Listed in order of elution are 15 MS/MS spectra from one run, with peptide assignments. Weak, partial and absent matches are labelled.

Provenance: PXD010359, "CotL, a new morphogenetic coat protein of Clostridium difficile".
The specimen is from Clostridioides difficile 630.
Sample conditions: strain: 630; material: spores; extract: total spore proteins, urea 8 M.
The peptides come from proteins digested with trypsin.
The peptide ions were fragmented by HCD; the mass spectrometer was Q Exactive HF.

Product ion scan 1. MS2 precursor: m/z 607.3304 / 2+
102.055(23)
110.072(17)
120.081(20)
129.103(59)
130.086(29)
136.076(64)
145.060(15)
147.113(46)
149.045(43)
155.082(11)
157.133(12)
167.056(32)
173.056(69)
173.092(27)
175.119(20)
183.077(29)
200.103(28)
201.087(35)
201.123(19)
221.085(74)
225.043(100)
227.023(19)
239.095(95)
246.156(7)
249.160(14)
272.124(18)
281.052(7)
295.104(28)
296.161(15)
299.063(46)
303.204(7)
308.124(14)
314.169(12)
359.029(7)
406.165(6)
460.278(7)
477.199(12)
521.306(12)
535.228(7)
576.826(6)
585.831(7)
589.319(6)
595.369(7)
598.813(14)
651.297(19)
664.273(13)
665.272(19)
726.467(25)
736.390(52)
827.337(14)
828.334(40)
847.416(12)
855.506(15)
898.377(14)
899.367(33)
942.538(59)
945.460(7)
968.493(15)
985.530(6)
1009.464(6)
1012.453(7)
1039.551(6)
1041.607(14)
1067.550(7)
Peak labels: [(102.055, "imm(E)"), (129.103, "y1-H2O"), (130.086, "y1-NH3"), (145.060, "a1"), (147.113, "y1"), (173.056, "b1"), (272.124, "b2"), (303.204, "y3"), (521.306, "y10++"), (598.813, "precursor-NH3++"), (726.467, "y7"), (855.506, "y8"), (942.538, "y9"), (1039.551, "a10"), (1041.607, "y10"), (1067.550, "b10")]
Possible peptides:
  [Carbamyl]-EVSEGRPIGVK (fairly high, 85%)
  something unlisted (very low, 15%)

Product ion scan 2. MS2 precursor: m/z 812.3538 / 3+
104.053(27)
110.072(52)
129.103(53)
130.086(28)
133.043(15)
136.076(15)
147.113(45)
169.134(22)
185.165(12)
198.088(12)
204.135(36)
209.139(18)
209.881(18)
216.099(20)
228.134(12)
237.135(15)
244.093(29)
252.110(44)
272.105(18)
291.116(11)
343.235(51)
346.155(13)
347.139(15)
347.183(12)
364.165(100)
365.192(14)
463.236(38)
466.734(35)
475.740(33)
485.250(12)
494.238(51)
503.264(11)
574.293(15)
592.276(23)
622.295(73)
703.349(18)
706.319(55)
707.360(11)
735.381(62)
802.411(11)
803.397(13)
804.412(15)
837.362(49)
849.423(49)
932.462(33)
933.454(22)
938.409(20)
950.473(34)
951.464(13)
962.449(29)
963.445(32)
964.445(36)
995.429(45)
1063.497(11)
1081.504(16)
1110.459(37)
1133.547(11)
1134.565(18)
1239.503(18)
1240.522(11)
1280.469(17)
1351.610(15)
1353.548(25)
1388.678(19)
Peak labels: [(104.053, "imm(M)"), (110.072, "imm(H)"), (129.103, "y1-H2O"), (130.086, "y1-NH3"), (133.043, "imm(C(cam))"), (147.113, "y1"), (198.088, "int NT-H2O"), (204.135, "y2"), (216.099, "int NT"), (228.134, "int NL"), (244.093, "int NE"), (252.110, "b2"), (346.155, "y3-H2O"), (347.139, "y3-NH3"), (347.183, "b3-H2O"), (364.165, "y3"), (365.192, "b3"), (463.236, "y4"), (466.734, "b8-H2O++"), (475.740, "b8++"), (494.238, "b4"), (592.276, "y5"), (622.295, "b5"), (706.319, "y6"), (735.381, "b6"), (837.362, "y7"), (849.423, "b7"), (932.462, "b8-H2O"), (933.454, "b8-NH3"), (938.409, "y8"), (950.473, "b8"), (995.429, "y9"), (1063.497, "b9-H2O"), (1081.504, "b9"), (1110.459, "y10"), (1239.503, "y11"), (1353.548, "y12")]
Possible peptides:
  HNLEQLNTMNEDGTMNEVC[Carbamidomethyl]GK with an M+1 precursor (high, 99%)

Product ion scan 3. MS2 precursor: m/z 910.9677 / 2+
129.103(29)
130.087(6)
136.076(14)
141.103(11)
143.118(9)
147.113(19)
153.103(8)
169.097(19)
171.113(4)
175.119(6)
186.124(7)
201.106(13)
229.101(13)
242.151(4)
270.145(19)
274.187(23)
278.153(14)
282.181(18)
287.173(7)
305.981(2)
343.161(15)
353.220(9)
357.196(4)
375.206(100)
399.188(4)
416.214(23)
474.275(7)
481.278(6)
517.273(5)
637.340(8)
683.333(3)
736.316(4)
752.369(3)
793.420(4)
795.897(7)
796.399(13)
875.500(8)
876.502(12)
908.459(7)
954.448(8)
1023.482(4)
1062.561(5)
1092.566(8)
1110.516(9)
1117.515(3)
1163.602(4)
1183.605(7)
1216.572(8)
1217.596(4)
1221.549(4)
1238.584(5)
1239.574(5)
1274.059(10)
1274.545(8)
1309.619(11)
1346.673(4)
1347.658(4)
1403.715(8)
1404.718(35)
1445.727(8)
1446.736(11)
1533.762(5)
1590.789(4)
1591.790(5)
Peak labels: [(129.103, "y1-H2O"), (130.087, "y1-NH3"), (136.076, "imm(Y)"), (147.113, "y1"), (270.145, "int TPA"), (278.153, "y2"), (282.181, "int PAL"), (353.220, "int PALA"), (357.196, "y3-H2O"), (375.206, "y3"), (474.275, "y4"), (481.278, "int PALAQ"), (637.340, "y5"), (752.369, "y6"), (795.897, "y15++"), (796.399, "y15++ 13C"), (908.459, "y8"), (1023.482, "y9"), (1110.516, "y10"), (1183.605, "b12"), (1221.549, "y11-NH3"), (1238.584, "y11"), (1309.619, "y12"), (1346.673, "b13"), (1445.727, "b14"), (1446.736, "b14 13C"), (1590.789, "y15"), (1591.790, "y15 13C")]
Possible peptides:
  KTPALAQSDGVDYVPMK with an M+1 precursor (high, 99%)

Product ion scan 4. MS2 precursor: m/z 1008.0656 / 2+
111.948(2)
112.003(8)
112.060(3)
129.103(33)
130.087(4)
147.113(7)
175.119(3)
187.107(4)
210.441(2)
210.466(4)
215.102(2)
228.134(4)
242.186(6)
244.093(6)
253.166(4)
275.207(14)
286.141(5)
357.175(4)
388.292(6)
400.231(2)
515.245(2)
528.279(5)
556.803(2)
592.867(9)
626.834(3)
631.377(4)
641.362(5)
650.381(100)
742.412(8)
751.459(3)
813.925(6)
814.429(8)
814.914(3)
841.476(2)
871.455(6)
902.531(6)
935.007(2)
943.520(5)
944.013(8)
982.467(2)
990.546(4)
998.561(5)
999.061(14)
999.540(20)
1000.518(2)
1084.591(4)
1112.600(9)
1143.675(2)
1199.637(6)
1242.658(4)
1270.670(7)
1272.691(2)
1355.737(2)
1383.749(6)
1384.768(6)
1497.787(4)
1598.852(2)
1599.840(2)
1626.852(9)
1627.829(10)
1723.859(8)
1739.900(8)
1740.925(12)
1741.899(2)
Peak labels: [(129.103, "y1-H2O"), (130.087, "y1-NH3"), (147.113, "y1"), (253.166, "b2-NH3"), (275.207, "y2"), (357.175, "int LNE"), (388.292, "y3"), (528.279, "b4"), (556.803, "b9++"), (626.834, "b11-H2O++"), (631.377, "y5"), (641.362, "b5"), (742.412, "b6"), (813.925, "b14++"), (814.429, "b14++ 13C"), (871.455, "b7"), (902.531, "y8"), (998.561, "precursor-H2O++"), (999.061, "precursor-NH3++"), (1112.600, "b9"), (1143.675, "y10"), (1199.637, "b10"), (1270.670, "b11"), (1355.737, "y12-H2O"), (1383.749, "b12"), (1497.787, "b13"), (1598.852, "y14-NH3"), (1626.852, "b14"), (1739.900, "b15")]
Possible peptides:
  LREEITEQISALNELKK with an M+1 precursor (high, 99%)

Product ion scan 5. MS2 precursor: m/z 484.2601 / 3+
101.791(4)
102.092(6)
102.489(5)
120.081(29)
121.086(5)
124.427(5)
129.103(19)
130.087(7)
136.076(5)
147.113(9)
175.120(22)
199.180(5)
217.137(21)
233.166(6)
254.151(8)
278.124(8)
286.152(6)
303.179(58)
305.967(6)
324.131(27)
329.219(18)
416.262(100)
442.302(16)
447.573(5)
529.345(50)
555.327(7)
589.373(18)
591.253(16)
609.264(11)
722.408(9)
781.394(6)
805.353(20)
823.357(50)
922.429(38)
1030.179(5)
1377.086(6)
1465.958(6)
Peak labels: [(175.120, "y1"), (286.152, "y3-NH3"), (303.179, "y3"), (324.131, "b2"), (416.262, "y4"), (529.345, "y5"), (591.253, "b5-H2O"), (609.264, "b5"), (805.353, "b7-H2O"), (823.357, "b7"), (922.429, "b8")]
Possible peptides:
  EH[Carbamidomethyl]GLDVDVIIGAR (low, 40%)
  [Carbamidomethyl]-EHGLDVDVIIGAR (very low, 30%)
  something unlisted (very low, 30%)

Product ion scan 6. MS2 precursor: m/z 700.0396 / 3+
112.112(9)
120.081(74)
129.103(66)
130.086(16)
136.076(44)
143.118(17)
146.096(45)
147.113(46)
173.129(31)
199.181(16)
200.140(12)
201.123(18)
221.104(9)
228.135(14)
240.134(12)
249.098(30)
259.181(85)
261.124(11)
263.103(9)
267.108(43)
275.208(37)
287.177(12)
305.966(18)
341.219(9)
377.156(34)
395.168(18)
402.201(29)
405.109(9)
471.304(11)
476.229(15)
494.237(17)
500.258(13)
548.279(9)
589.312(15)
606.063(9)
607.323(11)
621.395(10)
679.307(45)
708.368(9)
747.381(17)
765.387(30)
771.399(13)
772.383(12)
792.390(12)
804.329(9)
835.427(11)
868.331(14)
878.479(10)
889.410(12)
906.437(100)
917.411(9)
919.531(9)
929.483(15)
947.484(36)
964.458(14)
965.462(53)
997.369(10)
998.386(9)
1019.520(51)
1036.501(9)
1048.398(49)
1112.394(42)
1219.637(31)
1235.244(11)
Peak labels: [(129.103, "y1-H2O"), (130.086, "y1-NH3"), (147.113, "y1"), (173.129, "int IS-CO"), (200.140, "int QV-CO"), (201.123, "int IS"), (228.135, "int QV"), (249.098, "b2-H2O"), (267.108, "b2"), (275.208, "y2"), (341.219, "int QVI"), (377.156, "b3-H2O"), (395.168, "b3"), (405.109, "int C[Carbamidomethyl]ED"), (476.229, "b4-H2O"), (494.237, "b4"), (589.312, "b5-H2O"), (607.323, "b5"), (679.307, "y5"), (708.368, "b6"), (747.381, "b7-H2O"), (765.387, "b7"), (792.390, "y6"), (878.479, "b8"), (889.410, "y7-NH3"), (906.437, "y7"), (947.484, "b9-H2O"), (1019.520, "y8"), (1219.637, "y10")]
Possible peptides:
  EHQVITGISLINLC[Carbamidomethyl]EDKK with an M+1 precursor (high, 99%)

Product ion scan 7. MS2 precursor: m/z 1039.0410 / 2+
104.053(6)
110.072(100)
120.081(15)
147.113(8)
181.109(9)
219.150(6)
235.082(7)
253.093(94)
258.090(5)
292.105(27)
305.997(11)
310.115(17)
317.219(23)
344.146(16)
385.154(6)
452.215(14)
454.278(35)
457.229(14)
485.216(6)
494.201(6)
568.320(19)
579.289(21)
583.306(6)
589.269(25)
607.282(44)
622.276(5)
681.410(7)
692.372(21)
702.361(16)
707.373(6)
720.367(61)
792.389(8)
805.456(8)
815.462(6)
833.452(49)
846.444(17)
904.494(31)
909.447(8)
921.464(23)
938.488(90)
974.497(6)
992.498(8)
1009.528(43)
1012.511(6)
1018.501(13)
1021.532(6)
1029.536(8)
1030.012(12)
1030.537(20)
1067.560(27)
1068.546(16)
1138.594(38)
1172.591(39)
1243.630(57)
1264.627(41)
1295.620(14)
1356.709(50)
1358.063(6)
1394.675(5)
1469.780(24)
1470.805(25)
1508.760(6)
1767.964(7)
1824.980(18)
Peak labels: [(110.072, "imm(H)"), (147.113, "y1"), (235.082, "b2-H2O"), (253.093, "b2"), (258.090, "int PC[Carbamidomethyl]"), (292.105, "b3-H2O"), (310.115, "b3"), (317.219, "y3"), (454.278, "y4"), (485.216, "int PC[Carbamidomethyl]IN"), (494.201, "b5"), (568.320, "y5"), (579.289, "a6"), (589.269, "b6-H2O"), (607.282, "b6"), (622.276, "int PC[Carbamidomethyl]INH"), (681.410, "y6"), (692.372, "a7"), (702.361, "b7-H2O"), (720.367, "b7"), (805.456, "a8"), (833.452, "b8"), (904.494, "b9"), (921.464, "y8-NH3"), (938.488, "y8"), (992.498, "y9-NH3"), (1009.528, "y9"), (1029.536, "precursor-H2O++"), (1067.560, "b10"), (1138.594, "b11"), (1172.591, "y10"), (1243.630, "y11"), (1356.709, "y12"), (1469.780, "y13"), (1508.760, "b14")]
Possible peptides:
  HDGPSLIIAYAPC[Carbamidomethyl]INHGLK with an M+1 precursor (high, 99%)

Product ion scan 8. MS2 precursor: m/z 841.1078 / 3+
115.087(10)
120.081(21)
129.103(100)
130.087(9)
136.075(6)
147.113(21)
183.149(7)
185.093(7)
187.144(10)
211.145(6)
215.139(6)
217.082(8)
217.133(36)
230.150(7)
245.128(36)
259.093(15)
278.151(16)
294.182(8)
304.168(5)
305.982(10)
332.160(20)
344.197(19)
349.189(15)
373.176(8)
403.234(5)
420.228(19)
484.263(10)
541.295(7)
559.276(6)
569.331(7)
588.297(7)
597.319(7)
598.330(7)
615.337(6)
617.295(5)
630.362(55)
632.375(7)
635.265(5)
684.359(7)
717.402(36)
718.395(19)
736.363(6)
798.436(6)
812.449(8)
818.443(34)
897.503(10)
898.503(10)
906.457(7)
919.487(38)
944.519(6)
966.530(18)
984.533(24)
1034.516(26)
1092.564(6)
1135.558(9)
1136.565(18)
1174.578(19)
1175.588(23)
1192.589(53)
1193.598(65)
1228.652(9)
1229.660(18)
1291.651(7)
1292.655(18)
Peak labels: [(120.081, "imm(F)"), (129.103, "y1-H2O"), (130.087, "y1-NH3"), (147.113, "y1"), (183.149, "int PL-CO"), (185.093, "int SP"), (187.144, "int LT-CO"), (211.145, "int PL"), (215.139, "int LT"), (217.082, "int TD"), (217.133, "int PF-CO"), (230.150, "int TK"), (245.128, "int PF"), (278.151, "y2"), (332.160, "y3-NH3"), (344.197, "int PFV"), (349.189, "y3"), (420.228, "y4"), (484.263, "b10-NH3++"), (541.295, "b11++"), (559.276, "y11-H2O++"), (597.319, "int PLTEGV"), (617.295, "int PFVGTD"), (630.362, "y6"), (684.359, "b14-NH3++"), (717.402, "y7"), (798.436, "b8"), (818.443, "y8"), (897.503, "b9"), (898.503, "b9 13C"), (919.487, "y9"), (966.530, "b10-H2O"), (984.533, "b10"), (1034.516, "y10"), (1135.558, "y11"), (1136.565, "y11 13C"), (1174.578, "y12-H2O"), (1175.588, "y12-H2O 13C"), (1192.589, "y12"), (1193.598, "y12 13C"), (1228.652, "b12"), (1229.660, "b12 13C"), (1291.651, "y13"), (1292.655, "y13 13C")]
Possible peptides:
  ATKPLTEGVSPFVGTDTTSPLAAMK with an M+2 precursor (high, 99%)

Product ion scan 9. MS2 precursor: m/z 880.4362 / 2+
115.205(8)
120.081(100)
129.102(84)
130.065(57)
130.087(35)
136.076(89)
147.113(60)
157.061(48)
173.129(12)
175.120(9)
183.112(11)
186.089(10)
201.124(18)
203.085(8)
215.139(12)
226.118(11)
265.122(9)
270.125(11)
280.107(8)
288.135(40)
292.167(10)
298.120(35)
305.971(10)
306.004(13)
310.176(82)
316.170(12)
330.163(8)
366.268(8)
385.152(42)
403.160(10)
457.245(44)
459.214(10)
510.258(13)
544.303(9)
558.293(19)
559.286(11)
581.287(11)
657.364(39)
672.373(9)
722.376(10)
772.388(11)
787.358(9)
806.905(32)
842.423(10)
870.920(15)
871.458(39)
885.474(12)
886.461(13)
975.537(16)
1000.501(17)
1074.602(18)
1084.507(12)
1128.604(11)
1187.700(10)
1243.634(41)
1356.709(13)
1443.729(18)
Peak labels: [(120.081, "imm(F)"), (129.102, "y1-H2O"), (130.087, "y1-NH3"), (136.076, "imm(Y)"), (147.113, "y1"), (173.129, "int SL-CO"), (183.112, "int SL-H2O"), (201.124, "int SL"), (288.135, "a2"), (292.167, "y2-H2O"), (298.120, "b2-H2O"), (310.176, "y2"), (385.152, "b3-H2O"), (403.160, "b3"), (457.245, "y3"), (558.293, "y4"), (657.364, "y5"), (722.376, "y12++"), (772.388, "y6"), (806.905, "y13-NH3++"), (870.920, "precursor-H2O++"), (885.474, "y7"), (1000.501, "y8"), (1084.507, "b9-H2O"), (1128.604, "y9"), (1243.634, "y10"), (1356.709, "y11"), (1443.729, "y12")]
Possible peptides:
  EWSLDKDLDVTFYK with an M+1 precursor (high, 99%)

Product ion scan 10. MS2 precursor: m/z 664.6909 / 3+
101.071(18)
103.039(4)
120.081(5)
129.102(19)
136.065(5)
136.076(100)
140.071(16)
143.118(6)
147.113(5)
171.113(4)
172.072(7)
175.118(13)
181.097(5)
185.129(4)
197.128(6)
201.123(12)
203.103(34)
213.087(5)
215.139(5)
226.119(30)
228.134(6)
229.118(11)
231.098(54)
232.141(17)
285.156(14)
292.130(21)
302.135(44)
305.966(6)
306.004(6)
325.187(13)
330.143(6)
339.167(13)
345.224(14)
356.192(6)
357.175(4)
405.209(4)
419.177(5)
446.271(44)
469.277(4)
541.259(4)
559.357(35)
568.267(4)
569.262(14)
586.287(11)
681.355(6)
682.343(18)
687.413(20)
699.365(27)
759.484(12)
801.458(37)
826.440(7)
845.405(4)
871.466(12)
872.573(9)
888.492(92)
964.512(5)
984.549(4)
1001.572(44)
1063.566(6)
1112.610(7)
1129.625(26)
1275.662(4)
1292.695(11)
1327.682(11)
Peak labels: [(101.071, "imm(Q)"), (136.076, "imm(Y)"), (143.118, "int LG-CO"), (171.113, "int LG"), (172.072, "int GN"), (175.118, "y1"), (185.129, "int AL"), (197.128, "int LT-H2O"), (201.123, "int IS"), (203.103, "a2"), (213.087, "b2-H2O"), (215.139, "int LT"), (228.134, "int NI"), (231.098, "b2"), (232.141, "y2"), (285.156, "int LGN"), (292.130, "int YQ"), (302.135, "b3"), (330.143, "int SNQ"), (345.224, "y3"), (356.192, "int NQL"), (446.271, "y4"), (559.357, "y5"), (568.267, "b6-H2O"), (569.262, "b6-NH3"), (586.287, "b6"), (681.355, "b7-H2O"), (682.343, "b7-NH3"), (687.413, "y6"), (699.365, "b7"), (801.458, "y7"), (845.405, "b8-NH3"), (871.466, "y8-NH3"), (888.492, "y8"), (984.549, "y9-NH3"), (1001.572, "y9"), (1112.610, "y10-NH3"), (1129.625, "y10"), (1275.662, "y11-NH3"), (1292.695, "y11")]
Possible peptides:
  TEALGNIYQISNQLTLGR with an M+1 precursor (high, 99%)

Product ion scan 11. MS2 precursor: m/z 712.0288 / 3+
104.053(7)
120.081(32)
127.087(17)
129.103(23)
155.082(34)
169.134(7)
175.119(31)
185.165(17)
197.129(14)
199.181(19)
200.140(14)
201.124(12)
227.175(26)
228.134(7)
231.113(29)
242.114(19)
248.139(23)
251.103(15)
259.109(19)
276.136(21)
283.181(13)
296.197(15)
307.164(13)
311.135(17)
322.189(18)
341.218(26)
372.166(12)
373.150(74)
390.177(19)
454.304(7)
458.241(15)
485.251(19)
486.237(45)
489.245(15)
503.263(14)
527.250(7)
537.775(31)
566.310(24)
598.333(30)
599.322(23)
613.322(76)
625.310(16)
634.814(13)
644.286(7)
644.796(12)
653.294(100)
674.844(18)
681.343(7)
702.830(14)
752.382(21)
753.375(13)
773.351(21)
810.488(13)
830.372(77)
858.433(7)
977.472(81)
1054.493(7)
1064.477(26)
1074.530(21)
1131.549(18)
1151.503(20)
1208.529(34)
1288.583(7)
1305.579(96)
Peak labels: [(120.081, "imm(F)"), (127.087, "int PG-CO"), (155.082, "int PG"), (169.134, "int VP-CO"), (175.119, "y1"), (197.129, "int VP"), (199.181, "int LL-CO"), (200.140, "int NL-CO"), (227.175, "int LL"), (228.134, "int NL"), (242.114, "int PGS"), (248.139, "a2"), (259.109, "b2-NH3"), (276.136, "b2"), (307.164, "y5++"), (322.189, "y2"), (341.218, "int NLL"), (372.166, "b3-H2O"), (373.150, "b3-NH3"), (390.177, "b3"), (454.304, "int NLLL"), (485.251, "b4-H2O"), (486.237, "b4-NH3"), (503.263, "b4"), (598.333, "b5-H2O"), (599.322, "b5-NH3"), (613.322, "y5"), (644.286, "y12-H2O++"), (653.294, "y12++"), (702.830, "y13++"), (773.351, "y6"), (810.488, "b7-H2O"), (830.372, "y7"), (1064.477, "y9"), (1151.503, "y10"), (1208.529, "y11"), (1305.579, "y12")]
Possible peptides:
  QFNLLLVPGSSFGC[Carbamidomethyl]PGHFR with an M+1 precursor (high, 99%)

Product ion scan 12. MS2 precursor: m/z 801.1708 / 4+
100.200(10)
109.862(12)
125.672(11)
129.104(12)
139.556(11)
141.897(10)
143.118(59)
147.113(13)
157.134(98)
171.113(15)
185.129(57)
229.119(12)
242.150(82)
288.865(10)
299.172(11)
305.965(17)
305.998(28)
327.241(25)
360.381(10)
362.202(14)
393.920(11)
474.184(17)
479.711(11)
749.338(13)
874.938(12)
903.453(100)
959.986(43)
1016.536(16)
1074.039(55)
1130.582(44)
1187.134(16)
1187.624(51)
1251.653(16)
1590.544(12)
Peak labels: [(129.104, "y1-H2O"), (143.118, "int LG-CO"), (147.113, "y1"), (157.134, "a2"), (171.113, "int LG"), (185.129, "b2"), (229.119, "int ID"), (242.150, "b3"), (362.202, "y3"), (874.938, "y15++"), (903.453, "y16++"), (959.986, "y17++"), (1016.536, "y18++"), (1074.039, "y19++"), (1130.582, "y20++"), (1187.134, "y21++"), (1251.653, "y22++")]
Possible peptides:
  ALGIGTDAEIIDLLGEDERLSATLEKDNTK with an M+1 precursor (fairly high, 90%)

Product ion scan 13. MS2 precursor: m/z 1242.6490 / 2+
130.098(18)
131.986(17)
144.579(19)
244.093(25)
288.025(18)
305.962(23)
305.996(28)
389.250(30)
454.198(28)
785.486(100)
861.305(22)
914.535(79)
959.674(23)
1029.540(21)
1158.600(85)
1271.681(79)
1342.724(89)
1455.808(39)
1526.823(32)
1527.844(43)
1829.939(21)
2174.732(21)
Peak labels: [(244.093, "int NE"), (389.250, "y3"), (454.198, "b4-H2O"), (785.486, "y7"), (914.535, "y8"), (1029.540, "y9"), (1158.600, "y10"), (1271.681, "y11"), (1342.724, "y12"), (1455.808, "y13"), (1526.823, "y14")]
Possible peptides:
  EVNEALDWALAIEDEPSVIITR with an M+1 precursor (fairly high, 90%)

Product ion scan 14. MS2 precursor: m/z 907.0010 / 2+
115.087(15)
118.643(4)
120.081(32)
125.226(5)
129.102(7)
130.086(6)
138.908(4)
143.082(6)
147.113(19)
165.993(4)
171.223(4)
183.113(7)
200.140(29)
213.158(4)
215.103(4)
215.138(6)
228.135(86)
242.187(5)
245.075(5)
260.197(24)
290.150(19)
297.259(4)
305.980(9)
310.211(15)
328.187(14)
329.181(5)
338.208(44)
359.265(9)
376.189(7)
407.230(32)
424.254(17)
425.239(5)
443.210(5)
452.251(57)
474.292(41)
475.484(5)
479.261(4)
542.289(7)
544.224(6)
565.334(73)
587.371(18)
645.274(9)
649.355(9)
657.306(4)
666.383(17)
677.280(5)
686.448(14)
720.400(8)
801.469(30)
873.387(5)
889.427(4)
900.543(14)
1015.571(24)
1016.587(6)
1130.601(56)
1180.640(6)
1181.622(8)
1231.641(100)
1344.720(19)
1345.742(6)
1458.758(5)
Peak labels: [(129.102, "y1-H2O"), (130.086, "y1-NH3"), (147.113, "y1"), (200.140, "int IN-CO"), (213.158, "int VI"), (215.103, "int DV"), (215.138, "int LT"), (228.135, "int IN"), (242.187, "y2-H2O"), (260.197, "y2"), (328.187, "int DVI"), (329.181, "int NLT"), (338.208, "b3-NH3"), (359.265, "y3"), (443.210, "int DVID"), (452.251, "b4-NH3"), (474.292, "y4"), (565.334, "b5-NH3"), (587.371, "y5"), (666.383, "b6-NH3"), (686.448, "y6"), (801.469, "y7"), (900.543, "y8"), (1015.571, "y9"), (1130.601, "y10"), (1231.641, "y11"), (1344.720, "y12"), (1458.758, "y13")]
Possible peptides:
  QLINLTDDVDVIDVLK (high, 99%)

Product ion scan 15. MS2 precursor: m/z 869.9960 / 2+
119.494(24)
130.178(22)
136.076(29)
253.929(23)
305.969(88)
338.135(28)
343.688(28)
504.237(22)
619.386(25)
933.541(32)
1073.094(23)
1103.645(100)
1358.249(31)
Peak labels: [(136.076, "imm(Y)"), (338.135, "b3"), (504.237, "b5-H2O"), (933.541, "y9"), (1103.645, "y11")]
Possible peptides:
  SSYALLGLISFLTAGPK with an M+1 precursor (low, 60%)
  something unlisted (low, 40%)